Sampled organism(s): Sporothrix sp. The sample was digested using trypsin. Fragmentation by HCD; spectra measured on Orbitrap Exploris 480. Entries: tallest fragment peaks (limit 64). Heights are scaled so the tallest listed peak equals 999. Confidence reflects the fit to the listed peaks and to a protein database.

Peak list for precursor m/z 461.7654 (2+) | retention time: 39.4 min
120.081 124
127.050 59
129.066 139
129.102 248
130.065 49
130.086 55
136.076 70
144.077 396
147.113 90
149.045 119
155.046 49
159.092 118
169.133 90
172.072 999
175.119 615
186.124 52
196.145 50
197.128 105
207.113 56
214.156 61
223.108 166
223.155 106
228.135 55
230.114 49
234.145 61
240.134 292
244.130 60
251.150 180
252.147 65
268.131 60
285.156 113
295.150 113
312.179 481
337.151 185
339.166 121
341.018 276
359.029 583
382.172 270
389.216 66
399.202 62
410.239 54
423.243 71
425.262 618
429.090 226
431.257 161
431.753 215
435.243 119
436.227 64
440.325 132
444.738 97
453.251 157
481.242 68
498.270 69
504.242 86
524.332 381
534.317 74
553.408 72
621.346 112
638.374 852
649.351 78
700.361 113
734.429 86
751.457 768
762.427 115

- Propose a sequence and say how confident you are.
  #1 (carb)-QLNVIHR (confidence 85%)

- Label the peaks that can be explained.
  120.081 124 ?
127.050 59 ?
129.066 139 ?
129.102 248 ?
130.065 49 ?
130.086 55 ?
136.076 70 ?
144.077 396 a1
147.113 90 ?
149.045 119 ?
155.046 49 ?
159.092 118 ?
169.133 90 ?
172.072 999 b1
175.119 615 y1
186.124 52 ?
196.145 50 ?
197.128 105 ?
207.113 56 ?
214.156 61 ?
223.108 166 ?
223.155 106 int(IH-CO)
228.135 55 int(LN)
230.114 49 ?
234.145 61 ?
240.134 292 ?
244.130 60 ?
251.150 180 int(IH)
252.147 65 ?
268.131 60 b2-NH3
285.156 113 b2
295.150 113 y2-NH3
312.179 481 y2
337.151 185 ?
339.166 121 ?
341.018 276 ?
359.029 583 ?
382.172 270 b3-NH3
389.216 66 ?
399.202 62 b3
410.239 54 ?
423.243 71 ?
425.262 618 y3
429.090 226 ?
431.257 161 ?
431.753 215 ?
435.243 119 ?
436.227 64 ?
440.325 132 ?
444.738 97 ?
453.251 157 precursor-NH3++
481.242 68 b4-NH3
498.270 69 b4
504.242 86 ?
524.332 381 y4
534.317 74 ?
553.408 72 ?
621.346 112 y5-NH3
638.374 852 y5
649.351 78 ?
700.361 113 ?
734.429 86 y6-NH3
751.457 768 y6
762.427 115 ?

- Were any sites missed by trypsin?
  None present.